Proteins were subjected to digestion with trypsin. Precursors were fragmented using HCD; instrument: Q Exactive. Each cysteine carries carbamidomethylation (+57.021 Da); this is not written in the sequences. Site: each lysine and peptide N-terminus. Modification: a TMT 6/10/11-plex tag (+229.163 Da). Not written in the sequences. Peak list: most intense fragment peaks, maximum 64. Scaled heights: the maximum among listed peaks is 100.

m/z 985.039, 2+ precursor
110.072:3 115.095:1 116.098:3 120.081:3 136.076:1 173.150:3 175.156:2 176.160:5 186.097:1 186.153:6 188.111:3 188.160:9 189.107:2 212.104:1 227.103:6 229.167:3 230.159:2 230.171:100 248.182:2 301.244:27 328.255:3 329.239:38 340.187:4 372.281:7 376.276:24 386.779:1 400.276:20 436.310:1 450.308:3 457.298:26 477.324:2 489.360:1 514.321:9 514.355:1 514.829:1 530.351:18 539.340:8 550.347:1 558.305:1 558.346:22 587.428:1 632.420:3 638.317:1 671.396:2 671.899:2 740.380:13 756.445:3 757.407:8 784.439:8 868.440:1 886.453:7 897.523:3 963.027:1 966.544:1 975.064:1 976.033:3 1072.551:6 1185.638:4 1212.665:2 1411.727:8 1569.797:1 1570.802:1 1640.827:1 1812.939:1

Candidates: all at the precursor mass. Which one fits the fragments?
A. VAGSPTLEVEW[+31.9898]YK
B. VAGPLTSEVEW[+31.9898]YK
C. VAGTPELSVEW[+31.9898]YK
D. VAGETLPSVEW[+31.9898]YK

Selected: C, VAGTPELSVEW[+31.9898]YK.

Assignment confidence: fairly high, 90%
Fragment matches: 136.076 is imm. Y, 227.103 is internal PE, 230.171 is whole tag, 301.244 is a1, 329.239 is b1, 340.187 is internal PEL, 372.281 is a2, 376.276 is y1, 400.276 is b2, 457.298 is b3, 530.351 is a4, 539.340 is y2, 558.346 is b4, 740.380 is y3-NH3, 756.445 is a6, 757.407 is y3, 784.439 is b6, 868.440 is y4-H2O, 886.453 is y4, 897.523 is b7, 966.544 is b8-H2O, 976.033 is p-H2O++, 1072.551 is y6, 1185.638 is y7, 1212.665 is b10, 1411.727 is y9, 1569.797 is y11, 1570.802 is y11 isotope, 1640.827 is y12